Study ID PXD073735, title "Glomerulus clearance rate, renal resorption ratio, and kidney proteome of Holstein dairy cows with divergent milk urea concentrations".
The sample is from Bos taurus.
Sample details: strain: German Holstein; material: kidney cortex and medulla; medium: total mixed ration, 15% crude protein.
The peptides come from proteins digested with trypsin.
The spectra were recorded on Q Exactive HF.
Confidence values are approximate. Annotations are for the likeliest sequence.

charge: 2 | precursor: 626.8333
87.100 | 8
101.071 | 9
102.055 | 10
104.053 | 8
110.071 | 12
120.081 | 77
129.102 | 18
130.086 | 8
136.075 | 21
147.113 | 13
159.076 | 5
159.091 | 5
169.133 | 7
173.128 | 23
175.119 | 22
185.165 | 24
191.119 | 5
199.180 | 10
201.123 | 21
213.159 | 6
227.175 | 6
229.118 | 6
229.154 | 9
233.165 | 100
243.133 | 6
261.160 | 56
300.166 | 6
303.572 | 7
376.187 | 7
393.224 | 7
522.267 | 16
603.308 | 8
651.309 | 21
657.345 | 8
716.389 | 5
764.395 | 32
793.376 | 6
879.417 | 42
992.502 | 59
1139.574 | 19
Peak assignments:
  102.055 imm. E
  120.081 imm. F
  175.119 y1
  201.123 internal-LD-CO
  229.118 internal-LD
  233.165 a2
  243.133 internal-LE
  261.160 b2
  376.187 internal-FLD
  393.224 y3
  522.267 y4
  651.309 y5
  764.395 y6
  879.417 y7
  992.502 y8
  1139.574 y9
Putative IDs:
1. IFLDLEEAFR | 99%
Calculated mass: 1251.6499 Da; Backbone bonds with an ion: 8 of 9; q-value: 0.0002; Source protein: Cullin 7 (CUL7, E1BK00); Residues: 625-634; Organism: Bos taurus; Measured neutral mass: 1251.652 Da